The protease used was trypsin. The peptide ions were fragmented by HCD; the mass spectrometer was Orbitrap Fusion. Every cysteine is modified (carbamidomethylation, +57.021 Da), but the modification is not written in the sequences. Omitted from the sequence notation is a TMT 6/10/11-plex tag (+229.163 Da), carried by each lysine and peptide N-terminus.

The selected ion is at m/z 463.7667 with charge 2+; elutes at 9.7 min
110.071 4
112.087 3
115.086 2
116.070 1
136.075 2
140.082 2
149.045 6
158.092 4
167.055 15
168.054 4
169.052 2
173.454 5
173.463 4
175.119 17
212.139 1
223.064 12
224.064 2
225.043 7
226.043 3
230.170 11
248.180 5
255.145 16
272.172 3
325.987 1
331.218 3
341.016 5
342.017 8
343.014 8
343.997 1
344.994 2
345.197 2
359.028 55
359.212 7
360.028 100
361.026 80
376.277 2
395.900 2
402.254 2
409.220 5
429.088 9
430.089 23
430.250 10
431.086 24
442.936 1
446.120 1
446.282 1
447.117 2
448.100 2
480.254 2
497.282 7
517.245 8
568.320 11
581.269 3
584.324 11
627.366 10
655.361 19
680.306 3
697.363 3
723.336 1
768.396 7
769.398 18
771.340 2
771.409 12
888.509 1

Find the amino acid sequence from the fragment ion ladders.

The precursor has m/z 463.7667 and charge 2+, which gives a neutral mass of 925.519 Da.

The y series is read from the C-terminus and starts from water plus a proton (19.018):
y1 175.119: +156.101 = R
y2 272.172: +97.053 = P
y(n) 497.282: +225.110 = perhaps P + Q (order unknown)
y(n) 568.320: +71.038 = A
From: last y ion; to: whole peptide (MH+); difference: 358.21 = E with the terminal +229.16

Starting from a proton (1.007), the b series reads from the N-terminus:
b1 359.212: +358.205 = E with the terminal +229.16
b2 430.250: +71.038 = A
b4 584.324: +154.074 = perhaps G + P (order unknown)
b5 655.361: +71.037 = A
From the last b ion to the whole peptide (MH+, less water): 253.15 = perhaps P + R (order unknown)

Result: EA(154.074 Da)APR, incomplete where a mass is shown.

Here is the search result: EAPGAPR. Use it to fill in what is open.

PG accounts for the 154.074 gap (calc. 154.074).
Its calculated mass is 925.518 Da, and the precursor gives 925.519.

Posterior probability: 0.95
Interpreted peaks: 175.119 is y1 | 272.172 is y2 | 497.282 is y5 | 568.320 is y6 | 359.212 is b1 | 430.250 is b2 | 584.324 is b4 | 655.361 is b5 | 158.092 is y1-NH3 | 255.145 is y2-NH3 | 480.254 is y5-NH3 | 331.218 is a1 | 402.254 is a2 | 627.366 is a5 | 112.087 is imm R-NH3 | 230.170 is cleaved tag